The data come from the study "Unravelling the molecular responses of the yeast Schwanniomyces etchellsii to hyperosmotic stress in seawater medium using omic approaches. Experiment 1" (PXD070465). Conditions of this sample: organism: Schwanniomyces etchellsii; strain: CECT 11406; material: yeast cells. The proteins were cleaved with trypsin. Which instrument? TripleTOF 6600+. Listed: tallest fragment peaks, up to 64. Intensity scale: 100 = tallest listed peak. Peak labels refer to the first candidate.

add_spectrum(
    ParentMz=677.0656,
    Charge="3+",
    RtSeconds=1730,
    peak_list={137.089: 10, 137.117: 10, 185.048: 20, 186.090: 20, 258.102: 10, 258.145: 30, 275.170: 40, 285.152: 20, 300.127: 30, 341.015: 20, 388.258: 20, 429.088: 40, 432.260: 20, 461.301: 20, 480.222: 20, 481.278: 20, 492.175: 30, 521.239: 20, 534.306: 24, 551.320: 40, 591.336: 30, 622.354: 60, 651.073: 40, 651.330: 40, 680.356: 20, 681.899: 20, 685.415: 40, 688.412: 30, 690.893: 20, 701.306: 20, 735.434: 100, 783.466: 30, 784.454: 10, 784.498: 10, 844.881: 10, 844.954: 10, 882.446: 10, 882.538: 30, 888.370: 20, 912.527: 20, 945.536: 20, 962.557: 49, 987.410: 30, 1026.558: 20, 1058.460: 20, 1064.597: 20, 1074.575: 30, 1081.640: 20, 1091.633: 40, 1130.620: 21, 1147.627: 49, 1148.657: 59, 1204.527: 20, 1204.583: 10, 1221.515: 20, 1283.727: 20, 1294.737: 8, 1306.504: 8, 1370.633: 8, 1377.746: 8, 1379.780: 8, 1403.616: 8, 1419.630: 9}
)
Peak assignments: 275.170: y2 +QK | 388.258: y3 +L | 551.320: y4 +Y | 622.354: y5 +A | 735.434: y6 +I | 962.557: y8 +NI | 1147.627: y10 +GQ | 783.466: b7 | 882.538: b8 +V | 534.306: b10(2+) +GQ | 591.336: b11(2+) +N | 1294.737: b12 +I | 258.145: y2-17 | 945.536: y8-17 | 1130.620: y10-17 | 285.152: VGQ internal | 300.127: GQN internal
Candidates:
1) IIKNSNLVGQNIIAYLQK, 99%
Modifications: none
Chemical formula: C92H157N25O26
Theoretical neutral mass: 2028.1732 Da
Cleavages seen: 9 of 17
Order not fixed by the main ion series: I1-L7, G9-Q10, Q17-K18